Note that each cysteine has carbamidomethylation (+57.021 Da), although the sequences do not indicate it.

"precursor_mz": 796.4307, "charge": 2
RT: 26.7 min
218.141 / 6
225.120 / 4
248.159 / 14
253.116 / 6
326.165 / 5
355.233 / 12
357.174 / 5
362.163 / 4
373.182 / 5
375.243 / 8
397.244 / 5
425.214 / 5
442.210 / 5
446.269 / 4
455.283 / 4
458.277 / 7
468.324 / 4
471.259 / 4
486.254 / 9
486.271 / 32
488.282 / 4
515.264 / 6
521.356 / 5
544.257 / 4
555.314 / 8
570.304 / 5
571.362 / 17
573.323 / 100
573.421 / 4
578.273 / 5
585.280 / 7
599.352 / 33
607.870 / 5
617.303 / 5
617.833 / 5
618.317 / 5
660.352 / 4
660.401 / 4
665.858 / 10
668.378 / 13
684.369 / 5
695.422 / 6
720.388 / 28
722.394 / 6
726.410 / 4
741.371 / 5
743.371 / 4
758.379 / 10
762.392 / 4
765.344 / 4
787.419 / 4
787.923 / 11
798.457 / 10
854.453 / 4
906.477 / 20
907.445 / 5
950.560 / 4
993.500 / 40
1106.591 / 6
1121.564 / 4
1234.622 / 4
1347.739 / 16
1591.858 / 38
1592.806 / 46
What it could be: {"LMLQISWFPIDTK": "99%"}
Theoretical neutral mass: 1590.8480 Da; Mass error: -0.7 ppm; Explained intensity: 62%; Source protein: Tricalbin-1 (TCB1, Q12466); Protein's organism: Saccharomyces cerevisiae; Observed mass: 1590.847 Da
Peaks accounted for:
m/z 248.159: y2 +TK
m/z 573.323: y5 +PID
m/z 720.388: y6 +F
m/z 906.477: y7 +W
m/z 993.500: y8 +S
m/z 1106.591: y9 +I
m/z 1234.622: y10 +Q
m/z 617.833: y10^2
m/z 1347.739: y11 +L
m/z 486.271: b4
m/z 599.352: b5 +I
m/z 555.314: y5-H2O
m/z 665.858: y11-NH3^2
m/z 668.378: b6-H2O
m/z 854.453: b7-H2O
m/z 458.277: a4
m/z 571.362: a5
m/z 787.419: prec-H2O^2
m/z 787.923: prec-NH3^2
m/z 1591.858: prec
m/z 355.233: internal LQI

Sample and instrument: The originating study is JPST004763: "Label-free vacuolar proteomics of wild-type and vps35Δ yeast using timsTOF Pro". The analysed material came from Saccharomyces cerevisiae. Sample details: strain: BY4741; material: isolated vacuoles; genotype: vps35 deletion; time: stationary phase. The enzyme used for digestion was trypsin. Tandem mass spectra were obtained on timsTOF Pro.